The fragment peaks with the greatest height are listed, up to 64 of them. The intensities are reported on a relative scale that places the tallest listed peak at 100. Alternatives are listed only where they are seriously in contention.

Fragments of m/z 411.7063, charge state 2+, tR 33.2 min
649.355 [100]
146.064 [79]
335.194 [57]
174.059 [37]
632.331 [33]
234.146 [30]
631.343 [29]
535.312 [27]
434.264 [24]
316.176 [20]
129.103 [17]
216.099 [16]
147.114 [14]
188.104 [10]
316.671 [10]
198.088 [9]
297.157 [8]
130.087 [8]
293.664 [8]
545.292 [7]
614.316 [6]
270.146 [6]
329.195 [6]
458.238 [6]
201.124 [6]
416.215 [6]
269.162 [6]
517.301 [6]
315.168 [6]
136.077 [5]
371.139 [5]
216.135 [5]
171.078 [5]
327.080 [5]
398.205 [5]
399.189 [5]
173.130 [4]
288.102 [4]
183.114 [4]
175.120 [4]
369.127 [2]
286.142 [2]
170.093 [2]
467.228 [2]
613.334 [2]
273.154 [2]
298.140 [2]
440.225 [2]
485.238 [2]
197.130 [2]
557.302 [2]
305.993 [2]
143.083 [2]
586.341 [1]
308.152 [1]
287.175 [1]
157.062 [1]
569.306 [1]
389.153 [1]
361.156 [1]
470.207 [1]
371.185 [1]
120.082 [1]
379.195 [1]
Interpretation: (+42.01)-MNTVTSK (near certain, 99%)
Molecular formula: C33H59N9O13S
Monoisotopic mass: 821.3953 Da
Mass error: +3.3 ppm
Bonds covered: 6 of 6
Species: Homo sapiens
Neutral mass: 821.398 Da
Assigned peaks: y1 at 147.11, y2 at 234.15, y3 at 335.19, y4 at 434.26, y5 at 535.31, y6 at 649.36, b1 at 174.06, b2 at 288.10, b3 at 389.15, y1-H2O at 129.10, y1-NH3 at 130.09, y2-H2O at 216.14, y5-H2O at 517.30, y6-H2O at 631.34, y6-NH3 at 632.33, y6-H2O^2+ at 316.18, y6-NH3^2+ at 316.67, b3-H2O at 371.14, b4-H2O at 470.21, a1 at 146.06, a3 at 361.16, int(TV-CO) at 173.13, int(TV-H2O) at 183.11, int(NT-CO) at 188.10, int(NT-H2O) at 198.09, int(TV) at 201.12, int(NT) at 216.10, int(NTV-H2O) at 297.16, int(NTV) at 315.17, int(NTVT) at 416.22

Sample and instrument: The biological source of the sample is Homo sapiens. Enzyme used for proteolysis: trypsin. The fragments were produced by HCD.